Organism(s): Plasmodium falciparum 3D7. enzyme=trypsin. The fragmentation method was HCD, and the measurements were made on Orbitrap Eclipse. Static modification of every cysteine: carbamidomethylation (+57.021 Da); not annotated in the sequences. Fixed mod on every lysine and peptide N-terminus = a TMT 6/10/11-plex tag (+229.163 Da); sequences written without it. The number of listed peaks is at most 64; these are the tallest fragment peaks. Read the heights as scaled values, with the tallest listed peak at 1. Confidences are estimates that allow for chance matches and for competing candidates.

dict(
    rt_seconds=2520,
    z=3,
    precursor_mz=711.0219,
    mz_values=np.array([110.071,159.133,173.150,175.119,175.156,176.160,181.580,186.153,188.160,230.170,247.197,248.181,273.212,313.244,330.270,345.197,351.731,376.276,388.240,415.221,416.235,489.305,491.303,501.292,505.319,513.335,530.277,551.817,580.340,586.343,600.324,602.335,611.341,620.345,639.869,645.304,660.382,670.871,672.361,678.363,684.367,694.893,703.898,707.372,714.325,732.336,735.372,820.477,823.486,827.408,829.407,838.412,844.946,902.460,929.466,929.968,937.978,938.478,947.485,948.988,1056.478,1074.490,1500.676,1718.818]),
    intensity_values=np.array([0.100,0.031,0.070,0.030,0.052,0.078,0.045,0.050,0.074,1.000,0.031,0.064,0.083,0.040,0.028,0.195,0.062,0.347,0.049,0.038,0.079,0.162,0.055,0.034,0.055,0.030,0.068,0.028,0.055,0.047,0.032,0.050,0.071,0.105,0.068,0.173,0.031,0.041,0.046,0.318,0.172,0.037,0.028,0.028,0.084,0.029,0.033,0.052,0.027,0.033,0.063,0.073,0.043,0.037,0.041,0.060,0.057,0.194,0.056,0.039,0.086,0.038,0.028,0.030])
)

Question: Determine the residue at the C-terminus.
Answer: Lysine, K.

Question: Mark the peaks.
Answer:
mz,ion
230.170,intact tag
345.197,b(1)
376.276,y(1)
388.240,a(2)
416.235,b(2)
489.305,y(4)(2+)
491.303,y(2)
530.277,b(3)
602.335,y(3)-H2O
620.345,y(3)
645.304,b(4)
660.382,y(7)(2+)
678.363,parent-H3PO4(3+)
694.893,y(8)-H3PO4(2+)
707.372,b(9)-H3PO4(2+)
714.325,b(5)-H3PO4
735.372,y(8)-NH3(2+)
827.408,b(6)-H3PO4
829.407,b(11)-H3PO4(2+)
844.946,y(11)-H3PO4(2+)
1056.478,b(8)-H3PO4

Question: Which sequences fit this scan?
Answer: DANDS(ph)INDKEDK
Probability: 0.99

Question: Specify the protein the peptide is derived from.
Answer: RNA helicase (PF3D7_0527900, A0A5K1K8X8), residues 70 to 81.